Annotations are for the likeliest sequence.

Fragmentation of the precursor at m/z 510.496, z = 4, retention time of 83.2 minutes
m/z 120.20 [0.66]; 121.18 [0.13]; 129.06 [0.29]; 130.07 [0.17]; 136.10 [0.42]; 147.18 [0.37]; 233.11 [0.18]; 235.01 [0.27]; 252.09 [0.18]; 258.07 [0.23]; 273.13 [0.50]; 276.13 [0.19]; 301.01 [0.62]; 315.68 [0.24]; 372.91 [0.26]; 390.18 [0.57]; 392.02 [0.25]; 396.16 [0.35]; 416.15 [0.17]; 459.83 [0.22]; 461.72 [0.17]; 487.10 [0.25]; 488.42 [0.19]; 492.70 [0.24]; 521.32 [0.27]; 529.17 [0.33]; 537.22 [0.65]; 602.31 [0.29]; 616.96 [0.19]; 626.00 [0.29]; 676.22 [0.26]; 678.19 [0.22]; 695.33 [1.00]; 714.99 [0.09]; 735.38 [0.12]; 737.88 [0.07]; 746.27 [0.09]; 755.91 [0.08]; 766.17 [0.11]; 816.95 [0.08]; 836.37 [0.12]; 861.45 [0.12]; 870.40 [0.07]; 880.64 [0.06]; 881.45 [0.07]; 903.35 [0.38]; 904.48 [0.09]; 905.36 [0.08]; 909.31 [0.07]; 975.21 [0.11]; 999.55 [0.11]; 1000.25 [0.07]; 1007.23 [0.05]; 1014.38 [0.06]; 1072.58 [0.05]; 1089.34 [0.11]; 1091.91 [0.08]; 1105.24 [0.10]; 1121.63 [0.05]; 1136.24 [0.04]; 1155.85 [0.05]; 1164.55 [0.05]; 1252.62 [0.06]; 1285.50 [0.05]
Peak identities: y1 +K (147.18) | y2 +E (276.13) | y3 +N (390.18) | y4 +F (537.22) | y7 +ADL (836.37) | y8 +Y (999.55) | y10++ +NH (626.00) | y12++ +FI (755.91) | y14++ +LD (870.40) | b2 +HY (301.01) | b4 +LD (529.17) | b5 +F (676.22) | b7 +IN (903.35) | b9++ +HY (602.31) | b11++ +AD (695.33) | y1-H2O (129.06) | y2-H2O (258.07) | y10-H2O++ (616.96) | b3-H2O (396.16) | a2 (273.13) | immonium F (120.20) | immonium Y (136.10) | b7 iso1 (904.48)
Potential peptides:
* HYLDFINHYADLFNEK 99%
Explained intensity: 60%
Neutral mass: 2037.955 Da

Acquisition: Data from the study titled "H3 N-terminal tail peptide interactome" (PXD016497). The sample was prepared from Xenopus laevis. The sample: material: egg extract; extract: biotinylated H3.3 N-terminal tail peptide pull-down, streptavidin beads. Enzymatic digestion was performed using trypsin. Tandem mass spectra were obtained on Orbitrap Fusion by means of HCD fragmentation. Fragment m/z values are accurate only to about 0.5.